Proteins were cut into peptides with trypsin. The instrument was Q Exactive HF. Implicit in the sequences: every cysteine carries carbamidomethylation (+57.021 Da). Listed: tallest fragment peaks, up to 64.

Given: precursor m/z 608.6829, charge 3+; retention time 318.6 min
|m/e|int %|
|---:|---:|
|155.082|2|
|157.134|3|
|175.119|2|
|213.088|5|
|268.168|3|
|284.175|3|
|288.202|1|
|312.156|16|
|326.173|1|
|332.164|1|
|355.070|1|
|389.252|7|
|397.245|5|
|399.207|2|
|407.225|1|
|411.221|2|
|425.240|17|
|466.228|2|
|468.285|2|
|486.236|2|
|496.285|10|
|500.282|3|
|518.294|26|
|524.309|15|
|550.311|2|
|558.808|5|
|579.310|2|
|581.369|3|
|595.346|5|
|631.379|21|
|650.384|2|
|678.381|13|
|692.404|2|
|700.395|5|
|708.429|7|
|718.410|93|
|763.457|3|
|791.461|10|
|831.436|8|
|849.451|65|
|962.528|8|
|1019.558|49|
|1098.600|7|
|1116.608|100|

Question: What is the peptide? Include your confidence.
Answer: ALPDVLVPGLMSIETLR
Reliability: 98%

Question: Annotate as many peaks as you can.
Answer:
ion	m/z
internal-PG	155.082
a2+	157.134
y1+	175.119
internal-PD	213.088
internal-PGL	268.168
y2+	288.202
internal-PDV	312.156
internal-LPD	326.173
internal-LMS	332.164
y3+	389.252
internal-PGLM	399.207
internal-LPDV	425.240
internal-PGLMS	486.236
y4-H2O+	500.282
y4+	518.294
internal-PDVLV	524.309
y10++	558.808
y5+	631.379
y6-H2O+	700.395
b7+	708.429
y6+	718.410
y7-H2O+	831.436
y7+	849.451
y8+	962.528
y9+	1019.558
y10-H2O+	1098.600
y10+	1116.608